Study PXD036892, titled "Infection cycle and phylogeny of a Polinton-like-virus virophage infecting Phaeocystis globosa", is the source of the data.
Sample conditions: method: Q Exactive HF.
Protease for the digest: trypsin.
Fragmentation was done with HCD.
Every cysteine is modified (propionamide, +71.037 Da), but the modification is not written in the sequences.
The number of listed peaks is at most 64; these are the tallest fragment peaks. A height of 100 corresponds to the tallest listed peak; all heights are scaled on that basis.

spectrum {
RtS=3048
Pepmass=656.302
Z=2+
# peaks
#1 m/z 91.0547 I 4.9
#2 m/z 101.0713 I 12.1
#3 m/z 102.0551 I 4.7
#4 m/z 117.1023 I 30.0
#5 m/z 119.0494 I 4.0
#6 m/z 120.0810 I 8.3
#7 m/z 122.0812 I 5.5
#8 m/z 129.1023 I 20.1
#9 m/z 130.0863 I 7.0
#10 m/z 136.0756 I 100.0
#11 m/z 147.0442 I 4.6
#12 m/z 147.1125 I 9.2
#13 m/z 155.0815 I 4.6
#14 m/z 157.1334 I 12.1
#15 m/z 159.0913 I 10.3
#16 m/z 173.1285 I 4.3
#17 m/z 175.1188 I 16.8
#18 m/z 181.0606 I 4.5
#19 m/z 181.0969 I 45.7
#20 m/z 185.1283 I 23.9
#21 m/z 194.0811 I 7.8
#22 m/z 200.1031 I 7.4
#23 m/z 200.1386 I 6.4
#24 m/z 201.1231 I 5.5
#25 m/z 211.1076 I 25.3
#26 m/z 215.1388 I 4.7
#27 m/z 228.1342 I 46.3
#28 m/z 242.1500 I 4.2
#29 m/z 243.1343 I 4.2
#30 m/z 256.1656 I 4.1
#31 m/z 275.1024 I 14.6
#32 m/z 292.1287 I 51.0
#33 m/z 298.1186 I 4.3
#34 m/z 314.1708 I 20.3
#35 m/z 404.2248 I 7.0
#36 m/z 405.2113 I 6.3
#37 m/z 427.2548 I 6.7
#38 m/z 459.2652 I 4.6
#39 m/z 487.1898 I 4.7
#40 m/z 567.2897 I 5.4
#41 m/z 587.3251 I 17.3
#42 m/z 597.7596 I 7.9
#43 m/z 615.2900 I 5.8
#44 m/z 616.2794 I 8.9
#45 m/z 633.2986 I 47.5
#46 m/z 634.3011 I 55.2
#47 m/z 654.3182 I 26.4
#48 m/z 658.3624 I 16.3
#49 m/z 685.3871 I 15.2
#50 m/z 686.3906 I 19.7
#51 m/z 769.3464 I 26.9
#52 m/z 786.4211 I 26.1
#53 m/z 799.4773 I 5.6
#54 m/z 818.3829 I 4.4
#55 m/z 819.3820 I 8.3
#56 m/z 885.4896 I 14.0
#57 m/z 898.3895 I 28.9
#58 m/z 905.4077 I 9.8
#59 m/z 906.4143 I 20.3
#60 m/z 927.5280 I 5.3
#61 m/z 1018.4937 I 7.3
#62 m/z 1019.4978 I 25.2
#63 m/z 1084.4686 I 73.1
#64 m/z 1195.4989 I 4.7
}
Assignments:
175.1188: y1 +R
404.2248: y3 +TQ
567.2897: y4 +Y
654.3182: y5 +S
769.3464: y6 +D
898.3895: y7 +E
1084.4686: y8 +W
228.1342: b2 +VQ
1195.4989: y9-NH3
597.7596: y9-H2O^2
211.1076: b2-NH3
200.1386: a2
101.0713: Imm-Q
102.0551: Imm-E
136.0756: Imm-Y
159.0913: Imm-W
Candidates: {"VQWEDSYTQR": 0.99}
Mods: none | Chemical formula: C57H82N16O20 | Backbone bonds with an ion: 7 of 9 | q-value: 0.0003 | Protein: NADH dehydrogenase [ubiquinone] iron-sulfur protein 4, mitochondrial (PANT1444_LOCUS13568, A0A7S0EV83) | Neutral mass: 1310.589 Da | Residues the ladder does not order: V1-Q2, T8-Q9